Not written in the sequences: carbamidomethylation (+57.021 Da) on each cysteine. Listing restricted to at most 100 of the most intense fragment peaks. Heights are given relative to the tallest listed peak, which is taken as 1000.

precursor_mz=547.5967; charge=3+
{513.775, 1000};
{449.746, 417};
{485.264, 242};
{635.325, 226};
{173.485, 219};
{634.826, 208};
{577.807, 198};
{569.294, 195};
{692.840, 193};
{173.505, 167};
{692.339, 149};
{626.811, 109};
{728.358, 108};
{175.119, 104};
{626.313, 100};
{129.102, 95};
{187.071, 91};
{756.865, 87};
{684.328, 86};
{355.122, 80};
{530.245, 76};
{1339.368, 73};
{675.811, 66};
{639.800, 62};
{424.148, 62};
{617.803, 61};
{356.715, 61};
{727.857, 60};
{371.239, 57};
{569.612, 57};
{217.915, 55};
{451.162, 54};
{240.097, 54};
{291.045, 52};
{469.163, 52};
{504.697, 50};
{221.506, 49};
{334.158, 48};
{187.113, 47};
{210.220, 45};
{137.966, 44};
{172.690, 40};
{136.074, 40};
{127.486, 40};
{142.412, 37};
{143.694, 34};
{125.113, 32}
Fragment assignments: 175.119 -> y1 | 187.071 -> b2 | 240.097 -> b3-H2O | 355.122 -> b4-H2O | 356.715 -> y6++ | 371.239 -> y3 | 449.746 -> y8++ | 469.163 -> b5-H2O | 485.264 -> y9++ | 513.775 -> y10++ | 569.294 -> y11-NH3++ | 577.807 -> y11++ | 626.313 -> y12-NH3++ | 626.811 -> y12-NH3++ 13C | 634.826 -> y12++ | 635.325 -> y12++ 13C | 692.339 -> y13++ | 692.840 -> y13++ 13C | 727.857 -> y14++
Putative peptide: EGADNQGAGEQGRPVR, 0.99
Formula: C64H105N25O26
Calculated monoisotopic mass: 1639.7663 Da
Mass error: +1.2 ppm
Matched intensity: 66%
Bond coverage: 10 of 15
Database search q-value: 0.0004
Protein match: Y-box-binding protein 1 (Ybx1, P62960)
Specificity: one end was not made by the enzyme
Order taken from the database: E1-G2, G9-E10, Q11-R13, P14-V15

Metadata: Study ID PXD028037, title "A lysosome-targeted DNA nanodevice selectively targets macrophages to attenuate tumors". Sampled organism(s): Mus musculus. The peptides result from digestion with trypsin. Mass spectrometer: Orbitrap Fusion Lumos. Fragmentation method: HCD.